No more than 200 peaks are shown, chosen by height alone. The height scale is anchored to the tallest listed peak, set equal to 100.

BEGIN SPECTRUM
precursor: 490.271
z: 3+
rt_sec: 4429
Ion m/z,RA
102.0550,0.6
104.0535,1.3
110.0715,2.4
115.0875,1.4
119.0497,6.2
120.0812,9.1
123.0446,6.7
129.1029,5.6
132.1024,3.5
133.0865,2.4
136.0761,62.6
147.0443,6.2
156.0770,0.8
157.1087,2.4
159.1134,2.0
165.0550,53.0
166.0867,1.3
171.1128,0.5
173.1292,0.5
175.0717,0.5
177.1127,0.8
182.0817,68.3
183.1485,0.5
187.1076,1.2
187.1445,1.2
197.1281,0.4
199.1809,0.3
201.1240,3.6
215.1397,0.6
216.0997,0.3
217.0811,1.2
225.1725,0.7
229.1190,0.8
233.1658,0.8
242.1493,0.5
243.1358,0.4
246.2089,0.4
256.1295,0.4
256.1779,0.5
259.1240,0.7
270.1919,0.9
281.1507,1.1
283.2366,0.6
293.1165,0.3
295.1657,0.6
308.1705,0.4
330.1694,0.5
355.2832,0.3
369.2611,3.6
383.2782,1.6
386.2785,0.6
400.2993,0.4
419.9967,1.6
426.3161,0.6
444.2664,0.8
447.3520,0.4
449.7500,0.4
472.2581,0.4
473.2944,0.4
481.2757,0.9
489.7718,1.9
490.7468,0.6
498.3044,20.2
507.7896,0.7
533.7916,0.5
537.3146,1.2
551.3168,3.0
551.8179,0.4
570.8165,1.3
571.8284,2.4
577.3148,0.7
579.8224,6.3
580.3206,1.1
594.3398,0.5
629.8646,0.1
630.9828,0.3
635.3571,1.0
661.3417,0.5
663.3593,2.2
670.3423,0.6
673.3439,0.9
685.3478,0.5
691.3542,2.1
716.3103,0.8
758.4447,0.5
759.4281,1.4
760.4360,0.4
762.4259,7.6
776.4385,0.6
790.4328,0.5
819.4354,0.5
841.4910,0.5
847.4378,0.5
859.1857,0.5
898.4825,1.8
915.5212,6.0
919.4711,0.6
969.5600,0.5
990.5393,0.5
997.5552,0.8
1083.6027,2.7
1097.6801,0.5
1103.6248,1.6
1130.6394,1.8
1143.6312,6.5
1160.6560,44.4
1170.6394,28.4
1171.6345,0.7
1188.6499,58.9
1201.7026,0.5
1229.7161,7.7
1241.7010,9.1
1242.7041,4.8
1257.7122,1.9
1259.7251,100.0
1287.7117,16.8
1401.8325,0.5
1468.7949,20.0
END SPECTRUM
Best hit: RLLDFNRVSSVY, near certain
Modifications: none
Elemental formula: C66H105N19O19
Monoisotopic mass: 1467.7834 Da
Explained intensity: 71%
Bond coverage: 8 of 11
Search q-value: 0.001
From protein: Uncharacterized protein KIAA0232 (KIAA0232, Q92628)
Position in protein: 1330-1341
Protein's organism: Homo sapiens
Residues whose order the peaks leave open: R1-L2, F5-N6, V8-S9
Peak assignments: 120.08 is immonium F, 136.08 is immonium Y, 159.11 is int(VS-CO), 175.07 is int(SS), 182.08 is y1, 187.11 is int(VS), 201.12 is int(LD-CO), 229.12 is int(LD), 256.18 is int(RV), 270.19 is b2, 281.15 is y2, 355.28 is a3, 383.28 is b3, 449.75 is b7-NH3^2, 481.28 is b4-NH3, 498.30 is b4, 551.32 is b9^2, 551.82 is b9^2 M+1, 635.36 is b11-H2O^2, 759.43 is b6, 760.44 is b6 M+1, 898.48 is b7-NH3, 915.52 is b7, 997.56 is b8-NH3, 1083.60 is b9-H2O, 1160.66 is a10, 1170.64 is b10-H2O, 1171.63 is b10-H2O M+1, 1188.65 is b10, 1259.73 is a11, 1287.71 is b11, 1468.79 is prec

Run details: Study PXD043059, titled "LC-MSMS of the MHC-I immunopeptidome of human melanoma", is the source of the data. Organism of origin: Homo sapiens. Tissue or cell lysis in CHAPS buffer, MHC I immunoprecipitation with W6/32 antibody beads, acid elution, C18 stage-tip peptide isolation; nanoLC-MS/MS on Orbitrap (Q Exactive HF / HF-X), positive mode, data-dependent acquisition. The peptides were analyzed without enzymatic digestion.